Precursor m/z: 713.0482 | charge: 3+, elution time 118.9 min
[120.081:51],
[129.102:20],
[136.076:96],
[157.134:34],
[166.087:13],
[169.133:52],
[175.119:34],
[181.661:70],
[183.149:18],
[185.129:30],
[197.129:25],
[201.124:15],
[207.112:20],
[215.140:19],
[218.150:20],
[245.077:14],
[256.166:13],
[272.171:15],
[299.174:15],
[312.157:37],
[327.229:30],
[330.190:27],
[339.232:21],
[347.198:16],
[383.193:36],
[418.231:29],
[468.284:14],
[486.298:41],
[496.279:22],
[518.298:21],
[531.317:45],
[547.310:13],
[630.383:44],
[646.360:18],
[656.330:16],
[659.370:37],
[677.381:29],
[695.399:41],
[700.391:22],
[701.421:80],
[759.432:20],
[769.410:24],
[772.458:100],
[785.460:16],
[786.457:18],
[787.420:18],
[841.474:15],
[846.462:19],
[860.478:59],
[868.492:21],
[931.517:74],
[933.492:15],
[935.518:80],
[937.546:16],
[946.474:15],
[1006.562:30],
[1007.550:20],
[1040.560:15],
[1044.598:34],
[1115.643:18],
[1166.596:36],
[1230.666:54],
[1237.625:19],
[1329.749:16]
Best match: LAITSVDSLAC[Carbamidomethyl]AYAAVLAEAK
Certainty: secure
Modified residues: carbamidomethylation on C11; Precursor error: +4.3 ppm; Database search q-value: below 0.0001; Protein: ESX-5 secretion system protein EccA5 (eccA5, P9WPI1); Residues: 106-126; Precursor neutral mass: 2136.123 Da
Marked peaks:
m/z 218.150: y2 +AK
m/z 347.198: y3 +E
m/z 418.231: y4 +A
m/z 531.317: y5 +L
m/z 630.383: y6 +V
m/z 701.421: y7 +A
m/z 772.458: y8 +A
m/z 935.518: y9 +Y
m/z 1006.562: y10 +A
m/z 1166.596: y11 +C[Carbamidomethyl]
m/z 1237.625: y12 +A
m/z 185.129: b2 +LA
m/z 486.298: b5 +ITS
m/z 700.391: b7 +VD
m/z 787.420: b8 +S
m/z 129.102: y1-18
m/z 201.124: y2-17
m/z 468.284: b5-18
m/z 769.410: b8-18
m/z 157.134: a2
m/z 759.432: a8
m/z 197.129: internal IT-18
m/z 215.140: internal IT
m/z 136.076: imm. Y

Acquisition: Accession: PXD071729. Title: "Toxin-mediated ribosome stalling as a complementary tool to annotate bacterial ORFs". The specimen is from Mycobacterium tuberculosis H37Rv. The peptides result from digestion with trypsin. Measurements were performed with Orbitrap Eclipse as the instrument.